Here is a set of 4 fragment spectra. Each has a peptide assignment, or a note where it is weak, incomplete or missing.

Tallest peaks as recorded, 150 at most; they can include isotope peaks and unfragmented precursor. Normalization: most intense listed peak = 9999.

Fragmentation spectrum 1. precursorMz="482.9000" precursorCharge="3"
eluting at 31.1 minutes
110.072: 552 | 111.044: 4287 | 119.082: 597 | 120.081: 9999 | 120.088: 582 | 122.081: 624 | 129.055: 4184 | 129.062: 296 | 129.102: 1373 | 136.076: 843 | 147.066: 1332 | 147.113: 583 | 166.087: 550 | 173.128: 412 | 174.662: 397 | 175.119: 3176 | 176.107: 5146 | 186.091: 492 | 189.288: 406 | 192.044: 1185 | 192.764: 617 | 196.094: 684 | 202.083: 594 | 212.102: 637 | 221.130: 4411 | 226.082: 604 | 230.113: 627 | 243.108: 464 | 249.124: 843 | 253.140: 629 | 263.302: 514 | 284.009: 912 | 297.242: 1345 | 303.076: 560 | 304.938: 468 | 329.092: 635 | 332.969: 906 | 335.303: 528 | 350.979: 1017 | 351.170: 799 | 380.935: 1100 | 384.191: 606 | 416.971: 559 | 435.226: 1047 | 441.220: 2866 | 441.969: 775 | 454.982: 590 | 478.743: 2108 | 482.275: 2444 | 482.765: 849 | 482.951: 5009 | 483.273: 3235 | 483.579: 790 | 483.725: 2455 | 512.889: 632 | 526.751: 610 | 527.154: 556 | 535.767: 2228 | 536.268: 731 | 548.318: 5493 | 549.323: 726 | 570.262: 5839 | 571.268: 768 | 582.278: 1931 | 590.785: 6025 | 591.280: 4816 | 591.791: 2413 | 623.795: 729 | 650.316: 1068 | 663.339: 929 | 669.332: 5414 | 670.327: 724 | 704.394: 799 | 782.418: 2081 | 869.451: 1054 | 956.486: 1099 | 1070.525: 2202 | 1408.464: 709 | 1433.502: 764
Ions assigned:
- 120.081: imm F
- 590.785: y10-H2O²⁺
- 570.262: y4
- 669.332: y5
- 221.130: a2
- 175.119: y1
- 441.220: y3
- 535.767: y9²⁺
- 1070.525: y9
- 478.743: y8²⁺
- 782.418: y6
- 956.486: y8
- 650.316: y11²⁺
- 869.451: y7
- 435.226: y7²⁺
- 249.124: b2
- 571.268: y4+i
- 536.268: y9²⁺+i
- 212.102: internal-TQ-H2O
- 230.113: internal-TQ
- 202.083: internal-NS
- 110.072: imm H
- 243.108: internal-QN
Proposed peptide: FTQNSSLVEHER
Posterior probability: 90%
Mods: none; Protein match: Zinc finger protein 501 (ZNF501, Q96CX3); Organism: Homo sapiens; Observed mass: 1445.678 Da

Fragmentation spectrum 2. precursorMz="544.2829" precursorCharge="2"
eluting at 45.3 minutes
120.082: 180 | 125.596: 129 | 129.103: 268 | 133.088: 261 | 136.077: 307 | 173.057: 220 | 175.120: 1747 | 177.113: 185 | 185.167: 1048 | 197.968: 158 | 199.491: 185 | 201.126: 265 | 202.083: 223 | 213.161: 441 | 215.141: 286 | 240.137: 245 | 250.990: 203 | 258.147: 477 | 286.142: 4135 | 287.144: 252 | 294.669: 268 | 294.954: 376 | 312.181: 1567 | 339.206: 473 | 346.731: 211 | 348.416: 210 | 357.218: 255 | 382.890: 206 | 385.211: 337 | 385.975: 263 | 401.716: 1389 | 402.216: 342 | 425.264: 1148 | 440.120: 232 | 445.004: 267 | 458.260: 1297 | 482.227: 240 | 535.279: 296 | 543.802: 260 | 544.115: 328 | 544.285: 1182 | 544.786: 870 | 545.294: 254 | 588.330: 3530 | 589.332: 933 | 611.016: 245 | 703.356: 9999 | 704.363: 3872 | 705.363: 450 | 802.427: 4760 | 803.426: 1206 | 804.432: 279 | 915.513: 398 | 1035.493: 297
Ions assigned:
- 703.356: y5
- 802.427: y6
- 286.142: b3
- 704.363: y5+i
- 588.330: y4
- 175.120: y1
- 312.181: y2
- 401.716: y6²⁺
- 458.260: y7²⁺
- 803.426: y6+i
- 544.285: prec²⁺
- 425.264: y3
- 185.167: internal-LV-CO
- 589.332: y4+i
- 544.786: prec²⁺+i
- 258.147: a3
- 705.363: y5+2i
- 213.161: internal-LV
- 915.513: y7
- 402.216: y6²⁺+i
- 385.211: b4
- 136.077: imm Y
- 535.279: prec-H2O²⁺
- 804.432: y6+2i
- 294.669: y4²⁺
- 357.218: a4
- 287.144: b3+i
- 482.227: b5-H2O
- 173.057: b2
Proposed peptide: GDLVDYLHR
Posterior probability: 99%
Mods: none; Protein match: Platelet-derived growth factor receptor beta (PDGFRB, P09619); Organism: Homo sapiens; Observed mass: 1086.551 Da

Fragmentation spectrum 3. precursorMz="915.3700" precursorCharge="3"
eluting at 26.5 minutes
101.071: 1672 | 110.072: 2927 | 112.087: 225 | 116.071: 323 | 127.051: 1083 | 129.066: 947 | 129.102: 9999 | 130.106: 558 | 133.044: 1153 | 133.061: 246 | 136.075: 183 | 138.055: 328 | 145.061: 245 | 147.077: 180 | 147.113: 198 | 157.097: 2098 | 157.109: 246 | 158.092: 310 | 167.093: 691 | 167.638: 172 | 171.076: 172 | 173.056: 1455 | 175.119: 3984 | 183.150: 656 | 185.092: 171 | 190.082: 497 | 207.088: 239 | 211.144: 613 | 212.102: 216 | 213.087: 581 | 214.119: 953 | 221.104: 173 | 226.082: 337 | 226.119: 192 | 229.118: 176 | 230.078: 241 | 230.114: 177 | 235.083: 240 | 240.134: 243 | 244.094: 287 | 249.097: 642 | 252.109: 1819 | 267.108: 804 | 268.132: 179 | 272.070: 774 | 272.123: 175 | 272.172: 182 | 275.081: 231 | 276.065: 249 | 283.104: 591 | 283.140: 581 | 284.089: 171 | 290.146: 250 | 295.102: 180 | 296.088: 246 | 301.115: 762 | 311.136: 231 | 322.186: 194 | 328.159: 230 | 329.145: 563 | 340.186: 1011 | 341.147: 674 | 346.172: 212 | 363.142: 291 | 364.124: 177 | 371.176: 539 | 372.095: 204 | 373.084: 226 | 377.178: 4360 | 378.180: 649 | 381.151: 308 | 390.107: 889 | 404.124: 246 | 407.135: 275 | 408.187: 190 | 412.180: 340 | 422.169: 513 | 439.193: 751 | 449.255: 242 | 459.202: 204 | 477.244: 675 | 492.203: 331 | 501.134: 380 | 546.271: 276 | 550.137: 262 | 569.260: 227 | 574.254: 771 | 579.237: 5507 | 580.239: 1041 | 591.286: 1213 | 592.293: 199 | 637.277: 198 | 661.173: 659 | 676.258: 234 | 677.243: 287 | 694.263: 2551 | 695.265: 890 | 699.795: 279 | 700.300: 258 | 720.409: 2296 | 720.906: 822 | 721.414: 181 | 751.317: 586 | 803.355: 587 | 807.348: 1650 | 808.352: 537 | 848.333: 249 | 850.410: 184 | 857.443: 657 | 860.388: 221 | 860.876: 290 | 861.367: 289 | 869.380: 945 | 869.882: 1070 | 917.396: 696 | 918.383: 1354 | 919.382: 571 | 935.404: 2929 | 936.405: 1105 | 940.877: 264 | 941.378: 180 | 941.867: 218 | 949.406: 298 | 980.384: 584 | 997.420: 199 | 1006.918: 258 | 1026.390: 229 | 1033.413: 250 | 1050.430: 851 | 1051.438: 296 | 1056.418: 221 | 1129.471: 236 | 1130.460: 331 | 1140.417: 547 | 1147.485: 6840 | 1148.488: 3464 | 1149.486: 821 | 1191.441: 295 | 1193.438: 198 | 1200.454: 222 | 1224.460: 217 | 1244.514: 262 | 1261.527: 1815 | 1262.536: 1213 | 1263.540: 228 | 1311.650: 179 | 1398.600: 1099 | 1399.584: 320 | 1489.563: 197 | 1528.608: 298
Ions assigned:
- 129.102: a2
- 1147.485: y10
- 579.237: y5
- 377.178: y3
- 175.119: y1
- 1148.488: y10+i
- 935.404: y8
- 110.072: imm H
- 694.263: y6
- 157.097: b2
- 252.109: internal-HN
- 1261.527: y11
- 101.071: imm Q
- 807.348: y7
- 173.056: internal-GD
- 918.383: y8-NH3
- 591.286: internal-PLEHN
- 1262.536: y11+i
- 133.044: imm C(cam)
- 936.405: y8+i
- 1398.600: y12
- 869.882: y15²⁺+i
- 580.239: y5+i
- 340.186: internal-PLE
- 214.119: b3
- 869.380: y15²⁺
- 695.265: y6+i
- 390.107: internal-C[Carbamidomethyl]DN
- 1050.430: y9
- 1149.486: y10+2i
- 267.108: internal-EH
- 301.115: internal-GDQ
- 439.193: b5-H2O
- 917.396: y8-H2O
- 477.244: internal-PLEH
- 341.147: internal-PDQ
- 183.150: internal-PL-CO
- 378.180: y3+i
- 249.097: internal-EH-H2O
- 211.144: internal-PL
- 213.087: internal-PD
- 919.382: y8-NH3+i
- 329.145: b4
- 130.106: a2+i
- 371.176: internal-C[Carbamidomethyl]PL
- 808.352: y7+i
- 492.203: y4
- 1130.460: y10-NH3
- 158.092: y1-NH3
- 381.151: internal-EHN
- 949.406: y16²⁺
- 1051.438: y9+i
- 363.142: internal-EHN-H2O
- 860.876: y15-NH3²⁺
- 677.243: y6-NH3
- 244.094: internal-DQ
- 699.795: y12²⁺
- 550.137: internal-C[Carbamidomethyl]DNC[Carbamidomethyl]
- 1244.514: y11-NH3
- 700.300: y12²⁺+i
- 1033.413: y9-NH3
- 290.146: y2
- 276.065: internal-C[Carbamidomethyl]D
- 157.109: y1-H2O
- 404.124: internal-DQC[Carbamidomethyl]
- 145.061: internal-GD-CO
- 230.078: internal-DN
- 1129.471: y10-H2O
- 676.258: y6-H2O
- 275.081: internal-NC[Carbamidomethyl]
- 311.136: b4-H2O
- 1263.540: y11+2i
- 569.260: internal-PDQLD
- 112.087: imm R-NH3
- 860.388: y15-H2O²⁺
- 212.102: internal-NP
- 459.202: y8-H2O²⁺
- 997.420: y17-H2O²⁺
- 592.293: internal-PLEHN+i
- 229.118: internal-LD
- 272.123: internal-VGD
- 185.092: internal-PD-CO
Proposed peptide: GVGDQC[Carbamidomethyl]DNC[Carbamidomethyl]PLEHNPDQLDSDSDR picked at isotope +1
Posterior probability: 70%
Alternatives: GVGDQC[Carbamidomethyl]DN[Deamidated]C[Carbamidomethyl]PLEHNPDQLDSDSDR (20%)
Protein match: Thrombospondin-1 (THBS1, P07996); Organism: Homo sapiens; Observed mass: 2743.088 Da (M+1 peak)

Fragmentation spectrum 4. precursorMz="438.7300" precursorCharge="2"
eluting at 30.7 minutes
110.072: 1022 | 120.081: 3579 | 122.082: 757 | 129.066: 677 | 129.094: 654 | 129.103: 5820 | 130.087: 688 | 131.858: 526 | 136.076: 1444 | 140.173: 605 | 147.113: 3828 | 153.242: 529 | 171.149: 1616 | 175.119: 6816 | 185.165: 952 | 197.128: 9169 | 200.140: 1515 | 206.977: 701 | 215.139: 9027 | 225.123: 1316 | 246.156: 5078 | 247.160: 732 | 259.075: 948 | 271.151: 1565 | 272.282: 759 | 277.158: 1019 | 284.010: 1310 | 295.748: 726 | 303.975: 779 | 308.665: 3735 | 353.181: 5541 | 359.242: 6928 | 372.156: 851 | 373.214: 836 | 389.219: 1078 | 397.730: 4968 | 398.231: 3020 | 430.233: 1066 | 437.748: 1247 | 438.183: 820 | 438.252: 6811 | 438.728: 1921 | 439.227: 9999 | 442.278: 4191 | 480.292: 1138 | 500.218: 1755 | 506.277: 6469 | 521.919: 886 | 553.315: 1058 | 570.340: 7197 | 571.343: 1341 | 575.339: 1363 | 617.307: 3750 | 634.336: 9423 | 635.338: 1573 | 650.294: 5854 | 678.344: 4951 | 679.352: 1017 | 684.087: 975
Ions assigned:
- 129.103: y1-H2O
- 147.113: y1
- 130.087: y1-NH3
Proposed peptide: QNQM[Oxidation]LVK
Posterior probability: 60%
Alternatives: anything else (40%)
Observed mass: 875.445 Da

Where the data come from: The material is from Homo sapiens. Spectra were acquired by HCD fragmentation.